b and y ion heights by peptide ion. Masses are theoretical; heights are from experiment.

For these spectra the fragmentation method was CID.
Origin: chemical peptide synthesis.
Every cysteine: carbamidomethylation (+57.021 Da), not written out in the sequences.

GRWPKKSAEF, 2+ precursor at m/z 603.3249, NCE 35
[
(456.26,999) (b8++)
(520.79,798) (b9++)
(911.52,579) (b8)
(574.81,219) (y9++)
(1040.56,160) (b9)
(497.26,129) (b4)
(295.13,87) (y2)
(581.29,74) (y5)
(377.23,73) (b6++)
(453.20,49) (y4)
(313.18,32) (b5++)
(709.39,27) (y6)
(840.48,23) (b7)
(214.13,16) (b2)
(355.20,14) (y6++)
(806.44,13) (y7)
(496.76,10) (y8++)
(366.17,8) (y3)
(625.36,6) (b5)
(753.45,6) (b6)
(291.15,4) (y5++)
(992.52,1) (y8)
]

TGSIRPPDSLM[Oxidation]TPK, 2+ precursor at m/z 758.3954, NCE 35
[
(824.43,999) (b8)
(692.36,670) (y6)
(1001.50,473) (y9)
(515.29,423) (b5)
(1272.63,395) (b12)
(244.17,282) (y2)
(1171.58,237) (b11)
(1024.54,214) (b10)
(586.29,213) (b11++)
(685.34,135) (b13++)
(612.35,132) (b6)
(636.82,115) (b12++)
(679.36,94) (y12++)
(345.21,75) (y3)
(709.40,72) (b7)
(605.33,71) (y5)
(911.46,63) (b9)
(635.84,61) (y11++)
(492.25,52) (y4)
(579.30,50) (y10++)
(512.77,31) (b10++)
(807.39,30) (y7)
(904.44,30) (y8)
(707.87,29) (y13++)
(501.25,25) (y9++)
(1157.60,21) (y10)
(359.19,18) (b4)
(355.20,17) (b7++)
(1369.68,16) (b13)
(456.23,16) (b9++)
(1270.68,15) (y11)
(246.11,11) (b3)
(404.20,8) (y7++)
]

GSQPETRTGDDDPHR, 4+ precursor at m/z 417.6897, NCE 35
[
(465.88,999) (y12+++)
(205.12,213) (y3++)
(508.57,136) (y13+++)
(390.51,107) (y10+++)
(377.66,106) (y6++)
(630.26,100) (b12++)
(409.23,95) (y3)
(406.17,75) (y7++)
(273.12,27) (b3)
(499.21,26) (b5)
(312.18,23) (y2)
(320.15,19) (y5++)
(145.06,17) (b2)
(378.69,16) (b7++)
(175.12,14) (y1)
(175.42,14) (y4+++)
(433.53,12) (y11+++)
(262.63,10) (y4++)
(457.72,9) (b9++)
(356.83,9) (y9+++)
(572.75,8) (b11++)
(515.23,8) (b10++)
(585.27,8) (y10++)
(524.26,7) (y4)
(156.59,5) (y2++)
(456.69,5) (y8++)
(429.21,5) (b8++)
(370.17,4) (b4)
(649.79,4) (y11++)
(271.12,4) (y7+++)
(639.28,2) (y5)
(756.36,1) (b7)
(762.35,1) (y13++)
(811.33,1) (y7)
(698.32,1) (y12++)
(537.58,1) (y14+++)
(912.38,1) (y8)
(857.41,1) (b8)
(914.43,1) (b9)
]

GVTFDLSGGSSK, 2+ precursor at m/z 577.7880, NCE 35
[
(499.74,999) (y10++)
(750.36,537) (y8)
(998.48,415) (y10)
(522.25,407) (y6)
(897.43,369) (y9)
(435.22,357) (y5)
(635.34,254) (y7)
(633.32,218) (b6)
(720.36,198) (b7)
(258.14,126) (b3)
(520.24,123) (b5)
(321.18,97) (y3)
(834.40,75) (b9)
(378.20,75) (y4)
(921.43,62) (b10)
(405.21,49) (b4)
(234.14,43) (y2)
(777.38,39) (b8)
(1008.46,36) (b11)
(549.28,29) (y11++)
(449.22,29) (y9++)
(318.17,3) (y7++)
]

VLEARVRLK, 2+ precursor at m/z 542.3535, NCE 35
[
(371.76,999) (y6++)
(412.76,458) (b7++)
(469.30,155) (b8++)
(515.37,109) (y4)
(213.16,89) (b2)
(569.34,86) (b5)
(492.82,37) (y8++)
(668.41,35) (b6)
(436.28,33) (y7++)
(260.20,28) (y2)
(342.20,28) (b3)
(824.51,28) (b7)
(416.30,26) (y3)
(937.59,17) (b8)
(871.55,17) (y7)
(742.50,15) (y6)
(336.24,13) (y5++)
(285.17,12) (b5++)
(671.47,6) (y5)
(258.19,5) (y4++)
]

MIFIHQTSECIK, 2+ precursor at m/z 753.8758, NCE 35
[
(1002.47,999) (y8)
(631.81,684) (y10++)
(865.41,457) (y7)
(737.35,344) (y6)
(501.74,342) (y8++)
(392.20,256) (b3)
(642.34,205) (b5)
(1115.55,199) (y9)
(1262.62,178) (y10)
(636.30,145) (y5)
(558.28,129) (y9++)
(770.40,121) (b6)
(688.36,108) (y11++)
(1360.64,102) (b11)
(871.45,85) (b7)
(1087.52,78) (b9)
(420.23,77) (y3)
(549.27,74) (y4)
(245.13,70) (b2)
(1247.55,61) (b10)
(505.28,49) (b4)
(958.48,37) (b8)
(624.28,35) (b10++)
(680.82,22) (b11++)
(260.20,12) (y2)
(544.27,9) (b9++)
(1375.70,8) (y11)
(479.74,4) (b8++)
(433.21,3) (y7++)
(369.18,2) (y6++)
(436.23,2) (b7++)
]

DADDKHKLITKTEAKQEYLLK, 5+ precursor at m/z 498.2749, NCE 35
[
(518.77,999) (b9++)
(560.00,887) (y14+++)
(561.31,515) (y9++)
(633.35,497) (b11++)
(602.70,487) (y15+++)
(484.61,455) (y12+++)
(611.84,420) (y10++)
(522.94,416) (b14+++)
(405.69,394) (b7++)
(461.27,376) (y7++)
(408.23,353) (y10+++)
(462.23,308) (b8++)
(726.41,269) (y12++)
(648.38,260) (y16+++)
(569.30,247) (b10++)
(565.64,241) (b15+++)
(397.23,232) (y6++)
(665.39,229) (y5)
(187.07,220) (b2)
(187.14,220) (y3++)
(536.34,218) (y4)
(417.13,201) (b4)
(793.45,195) (y6)
(683.87,165) (b12++)
(682.28,157) (b6)
(608.33,148) (b16+++)
(422.57,140) (b11+++)
(545.22,129) (b5)
(782.95,121) (y13++)
(691.08,117) (y17+++)
(456.25,116) (b12+++)
(373.28,111) (y3)
(839.49,107) (y14++)
(260.20,98) (y2)
(450.93,97) (y11+++)
(675.89,94) (y11++)
(302.10,88) (b3)
(651.34,85) (b17+++)
(374.54,67) (y9+++)
(147.11,63) (y1)
(341.64,50) (b6++)
(729.42,37) (y18+++)
(810.37,36) (b7)
(748.39,31) (b13++)
(333.20,25) (y5++)
(268.68,25) (y4++)
(1036.54,24) (b9)
(847.96,23) (b15++)
(346.19,22) (b9+++)
(228.10,20) (b6+++)
(791.44,16) (y20+++)
(923.46,16) (b8)
(331.53,15) (y8+++)
(903.54,14) (y15++)
(911.99,12) (b16++)
(307.85,11) (y7+++)
(270.80,11) (b7+++)
(992.58,11) (y8)
(921.54,10) (y7)
(1137.59,8) (b10)
(1121.62,6) (y9)
(496.79,6) (y8++)
(273.11,4) (b5++)
(1222.67,4) (y10)
(976.51,4) (b17++)
(972.07,4) (y16++)
(1093.63,2) (y18++)
(1114.58,1) (b19++)
(499.26,1) (b13+++)
(1265.68,1) (b11)
(1171.12,1) (b20++)
]

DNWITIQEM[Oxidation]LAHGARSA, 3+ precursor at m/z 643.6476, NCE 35
[
(757.39,999) (y14++)
(700.85,685) (y13++)
(850.43,552) (y15++)
(593.79,281) (y11++)
(529.24,272) (b4)
(529.76,272) (y10++)
(416.16,198) (b3)
(920.44,119) (b16++)
(630.29,92) (b5)
(871.43,85) (b7)
(230.08,57) (b2)
(299.66,55) (y6++)
(929.46,54) (y9)
(734.85,51) (b12++)
(782.43,51) (y8)
(465.23,44) (y9++)
(743.37,42) (b6)
(669.34,41) (y7)
(763.36,39) (b13++)
(461.25,38) (y5)
(907.45,23) (y16++)
(1000.47,18) (b8)
(391.72,14) (y8++)
(404.23,14) (y4)
(1058.50,13) (y10)
(231.13,11) (y5++)
(333.19,8) (y3)
(1260.59,5) (b10)
(335.17,4) (y7++)
(1147.51,4) (b9)
(1186.56,4) (y11)
(1331.63,2) (b11)
(1299.65,1) (y12)
]

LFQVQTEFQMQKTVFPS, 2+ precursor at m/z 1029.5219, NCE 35
[
(846.44,999) (b7)
(1708.87,658) (b14)
(854.94,398) (b14++)
(350.17,391) (y3)
(899.45,310) (y15++)
(1855.94,283) (b15)
(993.50,187) (b8)
(977.00,130) (b16++)
(937.48,113) (y8)
(1380.66,99) (b11)
(806.44,87) (y7)
(717.39,83) (b6)
(678.38,77) (y6)
(1121.56,74) (b9)
(1252.60,68) (b10)
(754.88,59) (b12++)
(972.98,54) (y16++)
(671.33,46) (y11++)
(1508.76,45) (b12)
(835.42,43) (y14++)
(1609.80,42) (b13)
(616.35,40) (b5)
(1442.70,39) (y12)
(1212.61,37) (y10)
(550.29,33) (y5)
(488.29,33) (b4)
(389.22,28) (b3)
(1341.65,23) (y11)
(1065.54,21) (y9)
(533.27,20) (y9++)
(1669.83,16) (y14)
(449.24,15) (y4)
(469.24,14) (y8++)
(1570.76,12) (y13)
(606.81,11) (y10++)
]

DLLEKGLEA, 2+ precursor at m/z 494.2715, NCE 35
[
(449.75,999) (b8++)
(759.42,826) (y7)
(646.34,531) (y6)
(229.12,455) (b2)
(769.45,296) (b7)
(342.20,270) (b3)
(898.49,221) (b8)
(471.24,198) (b4)
(380.22,131) (y7++)
(517.30,113) (y5)
(219.10,72) (y2)
(599.34,51) (b5)
(389.20,50) (y4)
(385.23,45) (b7++)
(300.17,29) (b5++)
(436.76,29) (y8++)
(656.36,17) (b6)
(332.18,7) (y3)
(259.15,4) (y5++)
]